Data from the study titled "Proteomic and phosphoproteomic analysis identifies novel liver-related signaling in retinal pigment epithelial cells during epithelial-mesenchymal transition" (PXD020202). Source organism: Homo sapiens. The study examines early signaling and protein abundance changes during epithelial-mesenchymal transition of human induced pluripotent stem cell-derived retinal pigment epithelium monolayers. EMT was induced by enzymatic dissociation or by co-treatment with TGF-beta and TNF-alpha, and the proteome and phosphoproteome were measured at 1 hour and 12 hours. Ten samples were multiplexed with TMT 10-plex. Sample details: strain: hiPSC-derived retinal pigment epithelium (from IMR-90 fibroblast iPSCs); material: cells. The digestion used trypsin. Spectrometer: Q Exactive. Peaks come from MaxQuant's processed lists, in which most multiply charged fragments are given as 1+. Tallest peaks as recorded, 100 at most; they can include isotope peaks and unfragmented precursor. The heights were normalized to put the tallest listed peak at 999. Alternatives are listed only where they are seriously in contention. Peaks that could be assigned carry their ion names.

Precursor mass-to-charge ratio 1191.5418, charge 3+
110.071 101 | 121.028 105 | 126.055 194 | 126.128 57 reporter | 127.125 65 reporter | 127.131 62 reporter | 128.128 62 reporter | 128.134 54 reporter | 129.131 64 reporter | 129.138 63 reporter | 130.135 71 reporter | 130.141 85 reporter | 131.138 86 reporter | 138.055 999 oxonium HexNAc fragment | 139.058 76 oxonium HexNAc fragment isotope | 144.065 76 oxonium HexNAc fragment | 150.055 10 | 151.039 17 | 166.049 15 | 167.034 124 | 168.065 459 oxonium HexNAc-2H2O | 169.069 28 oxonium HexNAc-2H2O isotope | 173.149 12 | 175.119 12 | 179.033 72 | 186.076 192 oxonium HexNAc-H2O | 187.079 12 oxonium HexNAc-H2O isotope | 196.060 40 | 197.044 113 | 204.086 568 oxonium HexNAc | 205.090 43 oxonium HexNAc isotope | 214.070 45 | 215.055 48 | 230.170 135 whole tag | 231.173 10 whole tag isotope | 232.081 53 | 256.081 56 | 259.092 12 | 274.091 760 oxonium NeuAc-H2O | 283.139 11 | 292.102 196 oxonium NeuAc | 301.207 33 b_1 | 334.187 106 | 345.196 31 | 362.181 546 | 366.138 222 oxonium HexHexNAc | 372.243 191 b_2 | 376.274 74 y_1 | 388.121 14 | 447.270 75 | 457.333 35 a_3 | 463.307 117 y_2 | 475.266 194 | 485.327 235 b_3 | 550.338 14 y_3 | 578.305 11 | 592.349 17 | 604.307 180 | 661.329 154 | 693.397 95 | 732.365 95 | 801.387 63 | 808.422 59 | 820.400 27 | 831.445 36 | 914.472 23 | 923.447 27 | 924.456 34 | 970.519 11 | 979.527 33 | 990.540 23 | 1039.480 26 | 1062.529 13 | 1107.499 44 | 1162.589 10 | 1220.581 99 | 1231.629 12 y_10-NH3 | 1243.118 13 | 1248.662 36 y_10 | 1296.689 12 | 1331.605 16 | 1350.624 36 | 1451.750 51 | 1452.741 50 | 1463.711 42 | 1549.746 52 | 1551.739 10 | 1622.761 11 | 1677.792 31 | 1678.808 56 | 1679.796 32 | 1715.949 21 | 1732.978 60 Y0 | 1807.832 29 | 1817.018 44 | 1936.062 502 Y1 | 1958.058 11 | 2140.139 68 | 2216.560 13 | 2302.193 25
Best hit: (tmt)-AAIPSALDTN(HexNAc3Hex4NeuAc2)SSK(tmt)
Probability correct: 90%
Monoisotopic mass: 3571.6175 Da
Precursor error: -3.9 ppm
Matched intensity: 61%
Backbone bonds with an ion: 6 of 12
Protein: Galectin-3-binding protein (LGALS3BP, Q08380)
Protein's organism: Homo sapiens